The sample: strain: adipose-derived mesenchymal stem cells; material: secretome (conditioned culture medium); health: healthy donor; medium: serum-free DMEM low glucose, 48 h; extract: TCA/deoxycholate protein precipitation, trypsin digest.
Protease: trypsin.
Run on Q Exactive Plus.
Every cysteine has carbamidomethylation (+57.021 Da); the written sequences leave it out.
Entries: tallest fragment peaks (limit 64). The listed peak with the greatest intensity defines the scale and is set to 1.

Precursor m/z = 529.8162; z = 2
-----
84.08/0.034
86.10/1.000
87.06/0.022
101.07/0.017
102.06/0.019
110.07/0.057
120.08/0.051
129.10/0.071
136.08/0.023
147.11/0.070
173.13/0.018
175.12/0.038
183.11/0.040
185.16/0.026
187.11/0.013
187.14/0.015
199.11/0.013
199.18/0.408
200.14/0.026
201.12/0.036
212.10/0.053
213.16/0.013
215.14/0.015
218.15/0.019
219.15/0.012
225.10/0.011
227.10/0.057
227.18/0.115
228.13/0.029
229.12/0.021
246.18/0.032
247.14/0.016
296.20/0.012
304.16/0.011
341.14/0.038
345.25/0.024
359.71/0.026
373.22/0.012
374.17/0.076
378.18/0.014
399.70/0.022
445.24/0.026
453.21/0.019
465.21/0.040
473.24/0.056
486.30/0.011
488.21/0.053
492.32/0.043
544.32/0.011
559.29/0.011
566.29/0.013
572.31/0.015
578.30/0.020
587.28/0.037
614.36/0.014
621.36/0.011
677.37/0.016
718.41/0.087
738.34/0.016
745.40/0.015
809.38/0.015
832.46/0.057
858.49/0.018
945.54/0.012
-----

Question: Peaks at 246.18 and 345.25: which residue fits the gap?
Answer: gap=99.07; residue=valine (V); residue mass=99.07

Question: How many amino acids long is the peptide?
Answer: Residues: 9.

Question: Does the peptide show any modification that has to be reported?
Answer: No, there is none to report.

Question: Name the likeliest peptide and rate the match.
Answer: IINPEFVVK [very high]

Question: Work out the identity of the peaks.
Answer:
mz,ion
84.08,imm K-NH3
86.10,imm L/I
87.06,imm N
102.06,imm E
120.08,imm F
129.10,y1-H2O
147.11,y1
199.11,internal PE-CO
199.18,a2
200.14,internal IN-CO
212.10,internal NP
219.15,internal FV-CO
227.10,internal PE
227.18,b2
228.13,internal IN
246.18,y2
247.14,internal FV
341.14,internal NPE
345.25,y3
359.71,y6++
374.17,internal PEF
473.24,internal PEFV
488.21,internal NPEF
492.32,y4
572.31,internal PEFVV
621.36,y5
718.41,y6
832.46,y7
945.54,y8

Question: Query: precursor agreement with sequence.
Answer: The error is +0.6 ppm relative to the theoretical m/z of 529.8159.